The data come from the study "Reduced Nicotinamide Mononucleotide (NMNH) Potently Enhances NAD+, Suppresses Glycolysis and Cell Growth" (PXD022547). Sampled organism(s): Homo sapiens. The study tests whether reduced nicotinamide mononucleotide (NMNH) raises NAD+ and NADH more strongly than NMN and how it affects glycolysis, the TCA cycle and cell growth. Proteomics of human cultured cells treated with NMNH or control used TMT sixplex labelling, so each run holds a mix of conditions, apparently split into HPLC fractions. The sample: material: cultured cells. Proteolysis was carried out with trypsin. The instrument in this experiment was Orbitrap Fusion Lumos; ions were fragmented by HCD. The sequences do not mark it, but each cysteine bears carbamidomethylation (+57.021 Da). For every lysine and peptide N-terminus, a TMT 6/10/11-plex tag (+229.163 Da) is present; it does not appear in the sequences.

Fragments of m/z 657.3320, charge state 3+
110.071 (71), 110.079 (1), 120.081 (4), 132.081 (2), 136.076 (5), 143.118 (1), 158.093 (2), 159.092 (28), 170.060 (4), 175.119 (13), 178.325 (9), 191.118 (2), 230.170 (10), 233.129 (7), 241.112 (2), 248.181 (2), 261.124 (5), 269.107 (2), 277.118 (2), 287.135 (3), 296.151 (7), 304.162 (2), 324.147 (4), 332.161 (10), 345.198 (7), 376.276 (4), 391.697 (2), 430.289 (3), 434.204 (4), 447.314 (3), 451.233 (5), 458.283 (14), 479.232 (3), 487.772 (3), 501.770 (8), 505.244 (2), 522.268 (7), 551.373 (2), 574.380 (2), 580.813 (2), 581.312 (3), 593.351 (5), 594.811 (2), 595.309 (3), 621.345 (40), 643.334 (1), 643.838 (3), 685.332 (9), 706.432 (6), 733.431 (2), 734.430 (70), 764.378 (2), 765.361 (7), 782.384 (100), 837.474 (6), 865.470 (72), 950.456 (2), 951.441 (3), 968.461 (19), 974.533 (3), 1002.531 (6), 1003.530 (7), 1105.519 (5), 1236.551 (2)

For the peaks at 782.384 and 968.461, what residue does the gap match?
The gap equals 186.077 and corresponds to tryptophan (W), which has a residue mass of 186.079.

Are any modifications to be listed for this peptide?
No.

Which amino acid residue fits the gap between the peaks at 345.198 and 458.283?
Delta = 113.085; match: leucine or isoleucine (L/I) (residue mass 113.084).

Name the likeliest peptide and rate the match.
DLYLMHWPYAFER
ID confidence: confident, 99%

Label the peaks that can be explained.
imm(H): 110.07
imm(F): 120.08
imm(Y): 136.08
y1-NH3: 158.09
imm(W): 159.09
y1: 175.12
tag ion: 230.17
int PY-CO: 233.13
int MH-CO: 241.11
int PY: 261.12
int MH: 269.11
int FE: 277.12
y2-NH3: 287.14
int HW-CO: 296.15
y2: 304.16
int HW: 324.15
int PYA: 332.16
b1: 345.20
y6(2+): 391.70
a2: 430.29
y3-NH3: 434.20
y3: 451.23
b2: 458.28
int PYAF: 479.23
b6(2+): 501.77
y4-NH3: 505.24
y4: 522.27
a3: 593.35
b7(2+): 594.81
b7(2+)+i: 595.31
b3: 621.35
b8(2+): 643.33
y5: 685.33
a4: 706.43
b4: 734.43
y6-H2O: 764.38
y6-NH3: 765.36
y6: 782.38
a5: 837.47
b5: 865.47
y7-H2O: 950.46
y7-NH3: 951.44
y7: 968.46
a6: 974.53
b6: 1002.53
b6+i: 1003.53
y8: 1105.52

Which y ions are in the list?
y1, y2, y3, y4, y5, y6, y7 and y8.

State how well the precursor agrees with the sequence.
Expected m/z 657.3326; deviation -0.9 ppm.

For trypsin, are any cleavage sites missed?
No, none.

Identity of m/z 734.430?
The signal at m/z 734.430 corresponds to b4, namely the first 4 residues (DLYL), charge 1+.